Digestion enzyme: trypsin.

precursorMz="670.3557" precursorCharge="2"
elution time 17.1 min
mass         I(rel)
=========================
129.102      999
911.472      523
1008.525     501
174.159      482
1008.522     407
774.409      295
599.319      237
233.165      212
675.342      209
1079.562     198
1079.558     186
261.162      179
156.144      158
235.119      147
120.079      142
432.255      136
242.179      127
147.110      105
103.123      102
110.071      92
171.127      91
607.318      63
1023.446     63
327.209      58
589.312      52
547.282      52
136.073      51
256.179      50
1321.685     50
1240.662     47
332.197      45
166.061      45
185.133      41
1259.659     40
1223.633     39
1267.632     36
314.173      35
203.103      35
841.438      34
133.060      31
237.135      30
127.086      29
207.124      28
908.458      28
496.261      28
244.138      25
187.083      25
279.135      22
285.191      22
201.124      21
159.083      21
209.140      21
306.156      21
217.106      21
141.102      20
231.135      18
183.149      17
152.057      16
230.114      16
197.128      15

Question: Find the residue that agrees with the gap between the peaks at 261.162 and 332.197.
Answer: Between the peaks lies a gap of 71.035, matching alanine (A), for which the residue mass is 71.037.

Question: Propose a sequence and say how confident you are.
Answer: FIAPHVQDGSIR - fairly confident, 90%

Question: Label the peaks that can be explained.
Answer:
432.26: y4+
547.28: y5+
675.34: y6+
774.41: y7+
911.47: y8+
1008.52: y9+
1079.56: y10+
261.16: b2+
332.20: b3+
908.46: b8+
233.17: a2+
306.16: internal-APH
110.07: imm(H)
120.08: imm(F)

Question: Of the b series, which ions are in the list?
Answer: b2, b3 and b8.

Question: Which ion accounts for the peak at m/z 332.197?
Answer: For m/z 332.197, the assignment is b3+: the first 3 residues (FIA), charge 1+.

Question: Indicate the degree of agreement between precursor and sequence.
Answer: The theoretical m/z is 670.3595, which gives an error of -5.7 ppm.